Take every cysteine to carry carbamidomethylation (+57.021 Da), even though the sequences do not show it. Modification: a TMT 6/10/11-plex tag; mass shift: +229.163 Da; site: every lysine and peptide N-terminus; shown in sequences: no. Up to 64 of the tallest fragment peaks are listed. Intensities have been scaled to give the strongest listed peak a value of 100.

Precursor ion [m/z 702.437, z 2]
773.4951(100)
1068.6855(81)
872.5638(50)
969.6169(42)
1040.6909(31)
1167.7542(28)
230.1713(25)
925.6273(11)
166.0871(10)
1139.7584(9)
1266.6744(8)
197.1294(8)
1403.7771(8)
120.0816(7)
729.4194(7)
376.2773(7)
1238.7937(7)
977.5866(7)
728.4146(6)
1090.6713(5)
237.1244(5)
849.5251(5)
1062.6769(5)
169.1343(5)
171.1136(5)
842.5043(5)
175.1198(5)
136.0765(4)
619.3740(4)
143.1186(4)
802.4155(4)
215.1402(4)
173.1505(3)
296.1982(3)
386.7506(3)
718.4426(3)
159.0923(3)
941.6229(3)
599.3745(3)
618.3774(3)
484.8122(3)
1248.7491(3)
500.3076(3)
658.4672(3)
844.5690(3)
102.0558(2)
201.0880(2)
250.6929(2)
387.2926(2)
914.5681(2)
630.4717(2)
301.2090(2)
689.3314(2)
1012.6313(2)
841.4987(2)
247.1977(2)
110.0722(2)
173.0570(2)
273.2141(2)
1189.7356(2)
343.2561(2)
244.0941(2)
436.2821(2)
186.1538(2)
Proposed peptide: AKDVPVVAF (very strong)
Elemental formula: C61[13C]8H112N12[15N]2O16; Monoisotopic mass: 1402.8590 Da; Share of listed intensity explained: 74%; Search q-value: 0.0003; Residues whose order the peaks leave open: none
Assigned peaks: 120.0816 (imm F) | 143.1186 (internal VA-CO) | 166.0871 (y1+) | 169.1343 (internal VP-CO) | 171.1136 (internal VA) | 197.1294 (internal VP) | 230.1713 (whole tag) | 237.1244 (y2+) | 273.2141 (a1+) | 296.1982 (internal VPV) | 301.2090 (b1+) | 630.4717 (a2+) | 658.4672 (b2+) | 773.4951 (b3+) | 844.5690 (a4+) | 872.5638 (b4+) | 941.6229 (a5+) | 969.6169 (b5+) | 1040.6909 (a6+) | 1068.6855 (b6+) | 1139.7584 (a7+) | 1167.7542 (b7+) | 1238.7937 (b8+)

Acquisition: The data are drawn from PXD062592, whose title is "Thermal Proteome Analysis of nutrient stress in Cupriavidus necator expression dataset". The sample is from Cupriavidus necator H16. Recorded for this sample: strain: H16; material: cells. The peptides come from proteins digested with trypsin. Instrument used: Q Exactive. Multiply charged fragments may be listed at their singly charged m/z, since the data were charge-deconvoluted.